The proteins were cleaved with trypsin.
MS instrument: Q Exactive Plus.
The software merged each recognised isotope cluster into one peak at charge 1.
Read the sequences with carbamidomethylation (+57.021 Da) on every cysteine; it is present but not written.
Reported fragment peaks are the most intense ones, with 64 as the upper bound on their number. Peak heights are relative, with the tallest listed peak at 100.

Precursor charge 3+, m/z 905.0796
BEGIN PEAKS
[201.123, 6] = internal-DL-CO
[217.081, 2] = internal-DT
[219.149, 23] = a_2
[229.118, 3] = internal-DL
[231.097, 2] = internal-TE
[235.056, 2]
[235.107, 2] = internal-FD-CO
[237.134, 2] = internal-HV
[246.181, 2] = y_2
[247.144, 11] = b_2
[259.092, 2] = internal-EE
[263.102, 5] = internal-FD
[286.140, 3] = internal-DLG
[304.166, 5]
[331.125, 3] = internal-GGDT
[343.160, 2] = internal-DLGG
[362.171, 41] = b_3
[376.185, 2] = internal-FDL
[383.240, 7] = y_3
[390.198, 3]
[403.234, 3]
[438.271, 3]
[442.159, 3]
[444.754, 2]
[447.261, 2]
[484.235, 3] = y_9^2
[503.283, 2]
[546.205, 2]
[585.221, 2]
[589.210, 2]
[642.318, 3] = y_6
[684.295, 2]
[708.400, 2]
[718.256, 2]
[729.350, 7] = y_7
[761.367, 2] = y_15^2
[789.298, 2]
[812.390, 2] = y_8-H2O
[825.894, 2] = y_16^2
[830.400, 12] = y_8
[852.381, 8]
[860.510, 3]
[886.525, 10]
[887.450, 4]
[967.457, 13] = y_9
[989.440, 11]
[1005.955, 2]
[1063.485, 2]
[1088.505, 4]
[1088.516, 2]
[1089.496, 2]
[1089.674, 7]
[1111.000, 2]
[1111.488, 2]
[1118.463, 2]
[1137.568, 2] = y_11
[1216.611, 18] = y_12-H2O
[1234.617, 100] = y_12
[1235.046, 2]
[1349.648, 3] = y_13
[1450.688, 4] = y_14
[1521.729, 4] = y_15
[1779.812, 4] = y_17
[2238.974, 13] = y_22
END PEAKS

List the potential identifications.
VFDLGGDTEEEATDPGLHTSGSDHVK - very strong

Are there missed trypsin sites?
None.

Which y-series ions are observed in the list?
y2, y3, y6, y7, y8, y9, y11, y12, y13, y14, y15, y16, y17 and y22.

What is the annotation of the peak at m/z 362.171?
m/z: 362.171 | Ion: b_3 | Description: the first 3 residues (VFD), charge 1+